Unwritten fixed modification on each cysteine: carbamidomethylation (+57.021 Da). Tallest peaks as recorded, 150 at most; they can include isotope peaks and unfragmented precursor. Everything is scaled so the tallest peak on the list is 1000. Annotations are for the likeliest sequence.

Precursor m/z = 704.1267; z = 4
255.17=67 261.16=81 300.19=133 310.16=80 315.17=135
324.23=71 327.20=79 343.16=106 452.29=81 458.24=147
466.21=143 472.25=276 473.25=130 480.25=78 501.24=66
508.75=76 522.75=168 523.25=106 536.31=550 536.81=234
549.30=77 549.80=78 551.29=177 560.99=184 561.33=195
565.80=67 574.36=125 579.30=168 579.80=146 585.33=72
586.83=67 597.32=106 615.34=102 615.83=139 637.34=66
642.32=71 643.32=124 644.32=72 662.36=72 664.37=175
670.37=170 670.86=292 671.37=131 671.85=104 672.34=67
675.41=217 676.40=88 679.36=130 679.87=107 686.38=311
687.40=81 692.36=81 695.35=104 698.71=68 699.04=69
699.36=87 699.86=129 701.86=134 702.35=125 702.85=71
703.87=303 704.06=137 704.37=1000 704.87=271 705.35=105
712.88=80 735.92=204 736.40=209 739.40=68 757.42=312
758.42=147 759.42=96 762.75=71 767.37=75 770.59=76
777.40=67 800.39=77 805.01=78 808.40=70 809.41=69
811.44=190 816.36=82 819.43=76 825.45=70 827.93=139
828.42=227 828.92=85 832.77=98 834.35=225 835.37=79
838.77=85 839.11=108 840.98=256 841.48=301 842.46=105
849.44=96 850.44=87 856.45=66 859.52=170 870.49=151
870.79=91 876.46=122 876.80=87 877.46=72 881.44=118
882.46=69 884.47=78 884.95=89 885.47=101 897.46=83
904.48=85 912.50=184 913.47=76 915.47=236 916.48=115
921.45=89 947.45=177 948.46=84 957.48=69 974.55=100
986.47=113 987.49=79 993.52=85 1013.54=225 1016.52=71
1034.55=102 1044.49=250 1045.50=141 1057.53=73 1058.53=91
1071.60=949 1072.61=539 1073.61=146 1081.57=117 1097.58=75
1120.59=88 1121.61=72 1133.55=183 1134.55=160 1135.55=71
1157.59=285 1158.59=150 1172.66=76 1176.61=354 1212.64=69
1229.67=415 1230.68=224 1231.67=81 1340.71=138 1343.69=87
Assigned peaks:
  300.19 b3
  324.23 internal PLL
  452.29 internal PLLQ
  536.31 y10²⁺
  536.81 y10²⁺ isotope
  560.99 y16³⁺
  561.33 y16³⁺ isotope
  574.36 y5
  586.83 y11²⁺
  615.34 y12²⁺
  670.37 y13-H2O²⁺
  670.86 y13-NH3²⁺
  672.34 b12²⁺
  675.41 y6
  679.36 y13²⁺
  699.86 prec-NH3⁴⁺
  735.92 y14²⁺
  762.75 y21³⁺
  828.42 b7
  838.77 y23³⁺
  839.11 y23³⁺ isotope
  840.98 y16²⁺
  841.48 y16²⁺ isotope
  859.52 y8
  876.46 y24³⁺
  974.55 y9
  986.47 b9
  1071.60 y10
  1072.61 y10 isotope
  1073.61 y10 2nd isotope
  1120.59 b21²⁺
  1133.55 b10
  1134.55 b10 isotope
  1135.55 b10 2nd isotope
  1172.66 y11
  1212.64 y12-NH3
  1229.67 y12
  1230.68 y12 isotope
  1340.71 y13-NH3
  1343.69 b12
Sequence: SVIPMHYGTFPLLQGTPDALTGELKK
Chance of being right: 99%
Alternative assignments: none found
Modified residues: none
Theoretical neutral mass: 2812.4833 Da
Matched intensity: 36%
Cleavages seen: 15 of 25
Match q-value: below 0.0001
Source protein: UPF0173 metal-dependent hydrolase MXAN_1394 (MXAN_1394, Q1DCH2)
Organism: Myxococcus xanthus
Neutral mass: 2812.478 Da
Order taken from the database: S1-V2, P4-M5, H6-Y7, G8-T9, P11-L12, A19-L20, G22-K26
Probable co-eluting peptide: TMYTTFLASAFR (2+), giving y5 551.29, y7 811.44, y8 912.50, y9 1013.54, y10 1176.61

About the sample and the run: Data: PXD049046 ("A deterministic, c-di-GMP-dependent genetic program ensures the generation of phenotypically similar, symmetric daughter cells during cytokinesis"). The biological source of the sample is Myxococcus xanthus. Conditions of this sample: material: cells; treatment: biotin 100 µM and cephalexin 35 µg/ml; time: 4 h; medium: 1% CTT liquid medium; extract: streptavidin enrichment of biotinylated proteins, on-bead tryptic digest. Protein digestion was performed with trypsin. Recorded with HCD fragmentation (instrument: Orbitrap Exploris 480).